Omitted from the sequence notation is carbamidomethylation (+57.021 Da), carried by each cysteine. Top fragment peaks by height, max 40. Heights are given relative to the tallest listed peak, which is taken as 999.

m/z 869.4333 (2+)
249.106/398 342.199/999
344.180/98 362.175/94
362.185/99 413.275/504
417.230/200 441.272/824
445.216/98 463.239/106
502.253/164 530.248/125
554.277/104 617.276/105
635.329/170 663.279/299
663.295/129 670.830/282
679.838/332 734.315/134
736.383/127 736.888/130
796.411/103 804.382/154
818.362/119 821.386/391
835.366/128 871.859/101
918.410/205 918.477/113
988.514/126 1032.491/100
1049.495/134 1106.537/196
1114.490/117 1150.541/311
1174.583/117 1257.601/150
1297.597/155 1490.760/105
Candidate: IIDVPFTMADATTLTE (0.99)
Modified residues: none
Elemental formula: C77H124N16O27S
Calculated mass: 1736.8543 Da
Backbone bonds with an ion: 9 of 15
Organism: Caulobacter vibrioides
Neutral mass: 1736.852 Da
Marked peaks: 249.106 y2, 342.199 b3, 344.180 y3-H2O, 362.185 y3, 413.275 a4, 417.230 int TTLT, 441.272 b4, 463.239 y4, 635.329 y6, 663.279 int PFTMAD, 821.386 y8, 988.514 b9, 1174.583 b11, 1257.601 b12-H2O, 1297.597 y12

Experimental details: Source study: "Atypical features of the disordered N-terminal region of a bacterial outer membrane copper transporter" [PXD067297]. The sample originates from Caulobacter vibrioides NA1000. Recorded for this sample: strain: NA1000; medium: PYE. Digestion protease: trypsin. MS instrument: timsTOF Pro.